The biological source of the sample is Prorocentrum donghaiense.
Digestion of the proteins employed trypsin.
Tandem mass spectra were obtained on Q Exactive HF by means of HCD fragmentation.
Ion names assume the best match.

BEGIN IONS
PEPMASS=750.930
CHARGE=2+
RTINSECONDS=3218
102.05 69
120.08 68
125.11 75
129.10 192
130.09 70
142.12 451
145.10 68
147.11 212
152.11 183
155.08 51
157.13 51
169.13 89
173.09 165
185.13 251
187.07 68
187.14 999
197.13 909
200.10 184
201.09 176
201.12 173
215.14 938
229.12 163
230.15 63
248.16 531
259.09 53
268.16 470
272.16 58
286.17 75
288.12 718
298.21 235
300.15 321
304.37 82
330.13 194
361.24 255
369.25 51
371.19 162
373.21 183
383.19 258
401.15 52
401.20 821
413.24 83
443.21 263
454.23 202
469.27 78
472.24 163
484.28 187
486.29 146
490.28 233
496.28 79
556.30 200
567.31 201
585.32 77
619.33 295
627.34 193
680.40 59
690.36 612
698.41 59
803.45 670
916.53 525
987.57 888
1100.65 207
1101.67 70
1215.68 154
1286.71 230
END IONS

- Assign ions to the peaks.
  147.11	y1 +K
248.16	y2 +T
361.24	y3 +I
490.28	y4 +E
619.33	y5 +E
690.36	y6 +A
803.45	y7 +L
916.53	y8 +L
987.57	y9 +A
1100.65	y10 +I
1215.68	y11 +D
1286.71	y12 +A
215.14	b2 +LT
286.17	b3 +A
401.20	b4 +D
585.32	b6 +IA
698.41	b7 +L
129.10	y1-18
130.09	y1-17
230.15	y2-18
197.13	b2-18
268.16	b3-18
383.19	b4-18
496.28	b5-18
567.31	b6-18
680.40	b7-18
187.14	a2
373.21	a4
145.10	internal TA-28
155.08	internal TA-18
157.13	internal IA-28
173.09	internal TA
185.13	internal IA
187.07	internal AD
201.09	internal AE
201.12	internal DI-28
229.12	internal DI
259.09	internal EE
288.12	internal TAD
298.21	internal IAL
300.15	internal ADI
330.13	internal AEE
369.25	internal ALLA
371.19	internal ADIA
413.24	internal DIAL
443.21	internal LAEE
102.05	Imm-E

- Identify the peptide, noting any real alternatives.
  LTADIALLAEEITK
P(correct): 0.99

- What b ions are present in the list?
  b2, b3, b4, b6 and b7.

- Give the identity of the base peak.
  It is a2 at m/z 187.14: the first 2 residues (LT), charge 1+, minus CO.

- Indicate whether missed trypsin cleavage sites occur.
  None were missed.

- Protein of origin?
  Uncharacterized protein (PCOR1329_LOCUS62020, A0ABN9W002, Prorocentrum cordatum), residues 42 to 55.